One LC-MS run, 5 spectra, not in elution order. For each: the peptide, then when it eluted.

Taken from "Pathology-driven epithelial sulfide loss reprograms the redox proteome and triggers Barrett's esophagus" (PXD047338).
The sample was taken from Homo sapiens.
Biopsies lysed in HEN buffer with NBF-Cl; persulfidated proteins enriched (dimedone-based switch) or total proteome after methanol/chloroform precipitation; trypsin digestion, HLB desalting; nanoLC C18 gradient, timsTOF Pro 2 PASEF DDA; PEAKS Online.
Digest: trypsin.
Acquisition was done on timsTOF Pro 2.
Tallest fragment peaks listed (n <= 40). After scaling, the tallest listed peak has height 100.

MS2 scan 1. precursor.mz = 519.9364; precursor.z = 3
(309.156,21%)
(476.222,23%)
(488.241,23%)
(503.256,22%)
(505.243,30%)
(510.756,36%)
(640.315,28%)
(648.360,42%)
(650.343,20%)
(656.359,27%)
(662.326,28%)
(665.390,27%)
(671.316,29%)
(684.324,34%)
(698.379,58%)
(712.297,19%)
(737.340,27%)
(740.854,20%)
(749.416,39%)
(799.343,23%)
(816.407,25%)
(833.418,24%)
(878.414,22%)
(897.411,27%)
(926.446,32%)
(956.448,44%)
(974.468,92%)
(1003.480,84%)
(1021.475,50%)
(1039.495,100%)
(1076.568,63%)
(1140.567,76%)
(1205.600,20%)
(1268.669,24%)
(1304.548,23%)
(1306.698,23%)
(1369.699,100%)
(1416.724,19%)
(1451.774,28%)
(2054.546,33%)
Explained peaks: b9-H2O+ at 1039.495 | y11+ at 1369.699 | y9+ at 1140.567 | y9-CH4SO+ at 1076.568 | y5+ at 648.360 | y6+ at 749.416 | b6+ at 662.326 | y10+ at 1268.669
Peptide candidates:
1) STTKPM[Oxidation]FTFKEPK - 0.99
tR = 40.4 min

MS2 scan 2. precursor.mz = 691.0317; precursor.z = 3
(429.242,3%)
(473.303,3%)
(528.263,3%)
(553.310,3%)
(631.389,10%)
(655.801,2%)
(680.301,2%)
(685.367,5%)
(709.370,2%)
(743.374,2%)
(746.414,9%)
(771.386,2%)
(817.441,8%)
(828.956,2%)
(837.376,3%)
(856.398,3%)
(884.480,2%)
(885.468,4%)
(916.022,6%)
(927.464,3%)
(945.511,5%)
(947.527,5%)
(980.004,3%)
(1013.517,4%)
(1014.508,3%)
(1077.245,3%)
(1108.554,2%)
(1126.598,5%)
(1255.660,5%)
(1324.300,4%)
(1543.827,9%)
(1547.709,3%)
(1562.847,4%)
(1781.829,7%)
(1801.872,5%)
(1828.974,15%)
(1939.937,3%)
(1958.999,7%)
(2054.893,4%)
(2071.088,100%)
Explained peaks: parent+ at 2071.088 | y17+ at 1828.974 | y6+ at 631.389 | y7+ at 746.414 | y14+ at 1543.827 | y8+ at 817.441 | y9+ at 945.511 | b10+ at 1126.598 | parent-NH3+++ at 685.367 | b9+ at 1013.517 | b5+ at 528.263 | y15++ at 828.956 | b7+ at 771.386 | b8+ at 884.480
Peptide candidates:
1) LEGDLKDLELQADSAIKGR - 0.99
tR = 83.1 min

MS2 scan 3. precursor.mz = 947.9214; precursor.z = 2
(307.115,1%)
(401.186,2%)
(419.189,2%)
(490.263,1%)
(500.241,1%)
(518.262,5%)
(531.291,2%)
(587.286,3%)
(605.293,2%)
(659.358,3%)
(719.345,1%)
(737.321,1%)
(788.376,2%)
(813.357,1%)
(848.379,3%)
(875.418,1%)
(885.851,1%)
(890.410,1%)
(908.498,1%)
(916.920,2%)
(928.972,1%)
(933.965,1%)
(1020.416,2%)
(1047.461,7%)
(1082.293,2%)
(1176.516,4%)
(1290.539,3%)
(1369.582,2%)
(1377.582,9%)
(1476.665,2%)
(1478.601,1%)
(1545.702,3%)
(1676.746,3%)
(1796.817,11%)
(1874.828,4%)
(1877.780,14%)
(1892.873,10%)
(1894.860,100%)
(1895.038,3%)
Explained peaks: y12+ at 1377.582 | y9+ at 1047.461 | b5+ at 518.262 | y10+ at 1176.516 | b6-H2O+ at 587.286 | y11+ at 1290.539 | y5+ at 659.358 | y15+ at 1676.746 | b8+ at 848.379 | y13+ at 1476.665 | b4+ at 419.189 | b6+ at 605.293 | b4-H2O+ at 401.186 | y4+ at 531.291 | y6+ at 788.376 | b10+ at 1020.416 | b14+ at 1478.601 | b7+ at 719.345 | y7+ at 875.418
Peptide candidates:
1) AM[Oxidation]SLVSNEGDSEQNEIR - 0.99
tR = 38.9 min

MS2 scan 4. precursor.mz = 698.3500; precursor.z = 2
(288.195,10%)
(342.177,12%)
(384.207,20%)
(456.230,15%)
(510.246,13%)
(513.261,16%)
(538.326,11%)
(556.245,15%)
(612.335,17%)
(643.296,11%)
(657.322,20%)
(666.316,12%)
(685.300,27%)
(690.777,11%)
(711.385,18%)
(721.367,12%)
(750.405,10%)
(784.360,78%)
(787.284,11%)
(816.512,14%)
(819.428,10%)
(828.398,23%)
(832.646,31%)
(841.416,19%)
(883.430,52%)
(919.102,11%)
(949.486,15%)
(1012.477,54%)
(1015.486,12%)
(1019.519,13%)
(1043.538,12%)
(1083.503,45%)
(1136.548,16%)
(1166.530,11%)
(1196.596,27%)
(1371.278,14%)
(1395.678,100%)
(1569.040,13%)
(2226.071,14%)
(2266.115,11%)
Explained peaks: parent+ at 1395.678 | y6+ at 784.360 | y8+ at 1012.477 | y7+ at 883.430 | y9+ at 1083.503 | y5+ at 685.300 | y10+ at 1196.596 | b6+ at 612.335 | b5+ at 513.261 | y4+ at 556.245 | y7-CH4SO+ at 819.428
Peptide candidates:
1) AQLAEVVESM[Oxidation]FR - 0.99
tR = 80.8 min

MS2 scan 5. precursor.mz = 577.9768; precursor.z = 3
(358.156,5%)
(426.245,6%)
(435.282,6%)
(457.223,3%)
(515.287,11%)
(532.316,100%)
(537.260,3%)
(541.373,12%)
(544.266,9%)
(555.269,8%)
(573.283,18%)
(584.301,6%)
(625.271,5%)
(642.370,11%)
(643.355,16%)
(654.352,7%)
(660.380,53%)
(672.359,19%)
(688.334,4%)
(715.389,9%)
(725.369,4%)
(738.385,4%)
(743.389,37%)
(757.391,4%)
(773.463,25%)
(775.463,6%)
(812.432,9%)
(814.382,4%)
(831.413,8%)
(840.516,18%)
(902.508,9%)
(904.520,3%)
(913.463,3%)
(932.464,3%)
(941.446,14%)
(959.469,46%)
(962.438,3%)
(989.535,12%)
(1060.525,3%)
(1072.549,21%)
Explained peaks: y4+ at 532.316 | y5+ at 660.380 | b9+ at 959.469 | b7+ at 743.389 | y6+ at 773.463 | b10+ at 1072.549 | b6+ at 672.359 | b5+ at 573.283 | y5-NH3+ at 643.355 | b9-H2O+ at 941.446 | y8+ at 989.535 | y7+ at 902.508 | b5-H2O+ at 555.269 | b6-H2O+ at 654.352 | b7-H2O+ at 725.369
Peptide candidates:
1) KSVEEVASEIQPFLR - 0.99
tR = 90.9 min